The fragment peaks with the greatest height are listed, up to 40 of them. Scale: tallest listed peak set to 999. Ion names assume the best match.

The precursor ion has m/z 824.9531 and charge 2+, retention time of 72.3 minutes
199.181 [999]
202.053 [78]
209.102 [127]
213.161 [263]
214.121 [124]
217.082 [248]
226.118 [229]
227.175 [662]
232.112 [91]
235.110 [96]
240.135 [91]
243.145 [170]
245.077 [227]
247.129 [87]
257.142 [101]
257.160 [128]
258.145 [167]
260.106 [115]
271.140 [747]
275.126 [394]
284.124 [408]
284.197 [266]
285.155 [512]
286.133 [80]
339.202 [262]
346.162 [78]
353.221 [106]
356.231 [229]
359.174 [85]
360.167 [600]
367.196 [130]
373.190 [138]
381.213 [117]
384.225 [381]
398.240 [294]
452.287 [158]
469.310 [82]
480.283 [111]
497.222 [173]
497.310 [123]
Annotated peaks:
199.181	a2
227.175	b2
271.140	int. GNV
284.197	b3
285.155	int. LGN
346.162	int. AHH
359.174	int. VC[Carbamidomethyl]V
360.167	y3
373.190	int. LVC[Carbamidomethyl]
381.213	b4-NH3
384.225	int. LGNV
398.240	b4
469.310	a5
480.283	b5-NH3
497.222	y4
497.310	b5
Potential peptides:
- LLGNVLVC[Carbamidomethyl]VLAHHFG, likely, 65%
Measured neutral mass: 1647.892 Da

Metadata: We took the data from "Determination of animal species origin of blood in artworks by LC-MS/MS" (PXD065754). Experimental condition: extract: tryptic peptide digest. Peptides were generated by digestion with trypsin. Tandem mass spectra were obtained on timsTOF HT.